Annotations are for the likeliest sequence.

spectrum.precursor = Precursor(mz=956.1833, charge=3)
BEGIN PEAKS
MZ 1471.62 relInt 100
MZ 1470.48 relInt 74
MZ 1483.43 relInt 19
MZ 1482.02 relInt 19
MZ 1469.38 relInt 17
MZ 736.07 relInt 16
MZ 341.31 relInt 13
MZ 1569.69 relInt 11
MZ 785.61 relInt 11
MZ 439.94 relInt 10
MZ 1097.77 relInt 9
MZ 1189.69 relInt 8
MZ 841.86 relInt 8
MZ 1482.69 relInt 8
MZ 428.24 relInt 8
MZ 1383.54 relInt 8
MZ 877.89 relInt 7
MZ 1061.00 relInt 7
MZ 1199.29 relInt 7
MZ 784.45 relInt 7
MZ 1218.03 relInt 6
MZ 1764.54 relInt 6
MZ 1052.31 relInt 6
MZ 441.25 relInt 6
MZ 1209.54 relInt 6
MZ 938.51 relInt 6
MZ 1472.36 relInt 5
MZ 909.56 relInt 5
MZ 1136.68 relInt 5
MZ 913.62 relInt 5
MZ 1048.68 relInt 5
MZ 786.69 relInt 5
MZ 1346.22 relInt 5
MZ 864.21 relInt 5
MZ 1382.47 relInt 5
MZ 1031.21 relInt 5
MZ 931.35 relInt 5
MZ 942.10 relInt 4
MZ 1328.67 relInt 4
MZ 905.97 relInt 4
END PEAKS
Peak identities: 1048.68 -> y9; 1052.31 -> y19++; 341.31 -> b3; 439.94 -> b8++; 1209.54 -> b22-H2O++
Best hit: QVLPIVIDAGTNNEQLLEDPLYLGNK [tentative]
Measured neutral mass: 2865.528 Da

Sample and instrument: The sample material stems from Trichococcus patagoniensis. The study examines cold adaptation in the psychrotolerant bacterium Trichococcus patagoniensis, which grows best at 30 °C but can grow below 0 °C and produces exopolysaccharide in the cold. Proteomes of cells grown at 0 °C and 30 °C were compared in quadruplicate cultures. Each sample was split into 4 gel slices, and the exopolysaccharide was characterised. Conditions of this sample: strain: DSM 18806T; material: cells; treatment: growth at 30 °C; extract: French press lysate, in-gel tryptic digest; fraction: gel slice b. The protease here was trypsin. Instrument: LTQ Orbitrap (fragmentation by CID). Low-resolution MS/MS; allow 0.5 m/z on fragment masses.